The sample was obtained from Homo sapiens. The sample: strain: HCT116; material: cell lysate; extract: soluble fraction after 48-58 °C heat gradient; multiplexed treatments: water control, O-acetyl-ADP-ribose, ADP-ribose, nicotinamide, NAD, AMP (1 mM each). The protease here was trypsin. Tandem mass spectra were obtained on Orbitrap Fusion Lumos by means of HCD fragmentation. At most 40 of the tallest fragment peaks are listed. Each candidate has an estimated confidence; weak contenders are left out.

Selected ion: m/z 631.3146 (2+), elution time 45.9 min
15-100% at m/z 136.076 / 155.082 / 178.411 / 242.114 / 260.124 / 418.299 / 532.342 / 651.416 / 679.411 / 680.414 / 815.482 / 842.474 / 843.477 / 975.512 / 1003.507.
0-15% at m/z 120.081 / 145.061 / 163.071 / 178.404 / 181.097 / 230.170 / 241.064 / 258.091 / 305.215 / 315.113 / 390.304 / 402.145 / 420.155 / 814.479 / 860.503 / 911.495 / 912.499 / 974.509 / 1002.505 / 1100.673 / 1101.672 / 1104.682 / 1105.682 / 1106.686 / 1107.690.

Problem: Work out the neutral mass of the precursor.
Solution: With 1.00728 as the proton mass, (m/z − 1.00728) × 2 = 1260.615 Da.

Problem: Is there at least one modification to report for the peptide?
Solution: Yes. Modification(s): a TMTpro tag on the N-terminus and carbamidomethylation on C5.

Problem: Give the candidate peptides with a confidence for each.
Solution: (+304.21)-INFYC(+57.02)PGS
Confidence: 0.99

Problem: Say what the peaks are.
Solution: 120.081 is F immonium | 136.076 is Y immonium | 145.061 is y2-18 | 155.082 is int. PG | 163.071 is y2 | 242.114 is y3-18 | 258.091 is int. C(+57.02)P | 260.124 is y3 | 305.215 is cleaved tag | 315.113 is int. C(+57.02)PG | 390.304 is a1 | 402.145 is y4-18 | 418.299 is b1 | 420.155 is y4 | 532.342 is b2 | 651.416 is a3 | 679.411 is b3 | 814.479 is a4 | 842.474 is b4 | 974.509 is a5 | 1002.505 is b5

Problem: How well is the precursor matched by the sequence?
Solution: The calculated m/z comes out at 631.3140, for an error of +1.0 ppm.